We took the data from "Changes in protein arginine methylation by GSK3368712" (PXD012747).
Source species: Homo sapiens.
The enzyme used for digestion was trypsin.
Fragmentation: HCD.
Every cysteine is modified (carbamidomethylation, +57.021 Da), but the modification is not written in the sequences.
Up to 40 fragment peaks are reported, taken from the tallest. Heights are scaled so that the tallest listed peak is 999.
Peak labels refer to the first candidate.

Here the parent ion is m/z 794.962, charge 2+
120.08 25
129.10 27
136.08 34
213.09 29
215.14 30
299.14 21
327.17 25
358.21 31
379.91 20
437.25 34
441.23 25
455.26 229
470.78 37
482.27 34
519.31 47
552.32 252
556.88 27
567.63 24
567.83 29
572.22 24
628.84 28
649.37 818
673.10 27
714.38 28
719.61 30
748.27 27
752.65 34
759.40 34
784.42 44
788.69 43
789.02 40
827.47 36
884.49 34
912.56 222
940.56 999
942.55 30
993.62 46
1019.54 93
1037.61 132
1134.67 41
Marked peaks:
129.10 y1-H2O
358.21 y4
455.26 y5
470.78 b10²⁺
519.31 b11²⁺
552.32 y6
567.83 b12²⁺
649.37 y7
714.38 b8
827.47 b9
912.56 a10
940.56 b10
1037.61 b11
1134.67 b12
Top candidate: TAR(me)GGGLSLLPPPPGGK 0.90
Modifications: methylation on R3
Cleavages seen: 6 of 16
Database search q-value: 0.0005
From protein: Adaptin ear-binding coat-associated protein 1 (NECAP1, Q8NC96)
Measured neutral mass: 1587.909 Da